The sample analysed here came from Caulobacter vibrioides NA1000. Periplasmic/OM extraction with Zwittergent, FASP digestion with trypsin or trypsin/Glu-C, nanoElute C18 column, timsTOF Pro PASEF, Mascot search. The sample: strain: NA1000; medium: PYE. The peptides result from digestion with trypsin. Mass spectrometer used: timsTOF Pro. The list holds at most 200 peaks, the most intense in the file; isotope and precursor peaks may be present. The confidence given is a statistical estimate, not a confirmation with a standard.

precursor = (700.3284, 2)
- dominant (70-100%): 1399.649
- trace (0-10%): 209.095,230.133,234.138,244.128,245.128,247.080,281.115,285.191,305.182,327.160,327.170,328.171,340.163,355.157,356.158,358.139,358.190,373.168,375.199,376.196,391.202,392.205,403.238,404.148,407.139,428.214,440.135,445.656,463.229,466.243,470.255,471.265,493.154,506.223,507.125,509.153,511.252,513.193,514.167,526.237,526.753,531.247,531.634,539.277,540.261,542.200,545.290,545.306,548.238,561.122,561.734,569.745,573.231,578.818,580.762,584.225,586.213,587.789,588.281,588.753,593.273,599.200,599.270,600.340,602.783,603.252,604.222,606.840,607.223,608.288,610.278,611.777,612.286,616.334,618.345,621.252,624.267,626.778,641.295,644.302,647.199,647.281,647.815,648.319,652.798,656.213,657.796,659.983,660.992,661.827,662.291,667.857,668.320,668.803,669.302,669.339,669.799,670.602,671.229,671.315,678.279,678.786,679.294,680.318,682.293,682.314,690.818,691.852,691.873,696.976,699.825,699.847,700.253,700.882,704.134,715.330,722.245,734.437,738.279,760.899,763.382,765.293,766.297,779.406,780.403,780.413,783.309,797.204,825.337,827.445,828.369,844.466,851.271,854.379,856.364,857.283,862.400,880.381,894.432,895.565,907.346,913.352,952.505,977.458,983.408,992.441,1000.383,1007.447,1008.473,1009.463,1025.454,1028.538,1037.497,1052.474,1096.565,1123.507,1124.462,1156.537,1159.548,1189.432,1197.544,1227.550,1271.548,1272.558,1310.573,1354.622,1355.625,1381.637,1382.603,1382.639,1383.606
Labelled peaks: y3 at 375.199; y5 at 545.306; y6 at 616.334; y7 at 779.406; y8 at 894.432; y9 at 1009.463; y10 at 1156.537; y11 at 1271.548; b2 at 244.128; b3 at 391.202; b4 at 506.223; b5 at 621.252; b9 at 1025.454; y4-NH3 at 471.265; y9-NH3 at 992.441; b5-H2O at 603.252; b5-NH3 at 604.222; b9-H2O at 1007.447; parent at 1399.649; y7 isotope at 780.403; y7 isotope at 780.413; y11 isotope at 1272.558
Likeliest peptide: KDFDDYAGLEAR
Estimated confidence: 0.99
PTMs: none; From protein: Ribosome maturation factor RimP (rimP, B8GX01); Residues: 100-111; Species: Caulobacter vibrioides; Observed mass: 1398.642 Da; Termini: one end was not made by the enzyme; Residues whose order the peaks leave open: G8-L9, E10-R12